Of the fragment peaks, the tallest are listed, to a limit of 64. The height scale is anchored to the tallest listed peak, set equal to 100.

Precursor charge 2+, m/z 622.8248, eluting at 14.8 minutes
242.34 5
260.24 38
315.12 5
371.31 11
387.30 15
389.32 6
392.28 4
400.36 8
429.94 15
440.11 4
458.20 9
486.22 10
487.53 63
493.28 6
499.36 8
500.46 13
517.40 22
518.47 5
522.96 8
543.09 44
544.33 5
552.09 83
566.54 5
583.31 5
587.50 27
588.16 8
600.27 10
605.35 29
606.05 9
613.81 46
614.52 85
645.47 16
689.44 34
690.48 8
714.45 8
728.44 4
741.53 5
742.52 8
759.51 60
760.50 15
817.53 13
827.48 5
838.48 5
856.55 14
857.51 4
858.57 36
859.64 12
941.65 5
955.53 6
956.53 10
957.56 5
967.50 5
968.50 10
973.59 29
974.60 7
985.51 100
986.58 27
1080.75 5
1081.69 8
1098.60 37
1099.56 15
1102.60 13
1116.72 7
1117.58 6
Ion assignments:
| m/z | ion |
|---|---|
| 260.24 | y2 +LK |
| 389.32 | y3 +E |
| 517.40 | y4 +Q |
| 645.47 | y5 +K |
| 759.51 | y6 +N |
| 858.57 | y7 +V |
| 429.94 | y7²⁺ |
| 973.59 | y8 +D |
| 487.53 | y8²⁺ |
| 1102.60 | y9 +E |
| 552.09 | y9²⁺ |
| 587.50 | y10²⁺ +A |
| 387.30 | b4 |
| 486.22 | b5 +V |
| 600.27 | b6 +N |
| 728.44 | b7 +K |
| 856.55 | b8 +Q |
| 985.51 | b9 +E |
| 1098.60 | b10 +L |
| 242.34 | y2-H2O |
| 499.36 | y4-H2O |
| 741.53 | y6-H2O |
| 742.52 | y6-NH3 |
| 955.53 | y8-H2O |
| 956.53 | y8-NH3 |
| 583.31 | b6-NH3 |
| 838.48 | b8-H2O |
| 967.50 | b9-H2O |
| 968.50 | b9-NH3 |
| 1081.69 | b10-NH3 |
| 371.31 | y3-H2O or y6-H2O²⁺ |
| 613.81 | precursor-H2O²⁺ |
| 518.47 | y4 isotope |
| 760.50 | y6 isotope |
| 857.51 | b8 isotope |
| 859.64 | y7 isotope |
| 974.60 | y8 isotope |
| 986.58 | b9 isotope |
| 1099.56 | b10 isotope |
Sequence: AAEDVNKQELK (0.99)
Molecular formula: C52H89N15O20
Monoisotopic mass: 1243.6408 Da
Share of listed intensity explained: 71%
Bond coverage: 10 of 10
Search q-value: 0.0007
Measured neutral mass: 1243.635 Da

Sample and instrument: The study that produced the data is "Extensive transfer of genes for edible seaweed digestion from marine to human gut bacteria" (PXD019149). Sample source (organism): Bacteroides thetaiotaomicron. Experimental condition: strain: 3731. Digestion: trypsin. Instrument used: LTQ Orbitrap Classic. Fragmentation used: CID. Expect fragment mass errors of up to 0.5 m/z.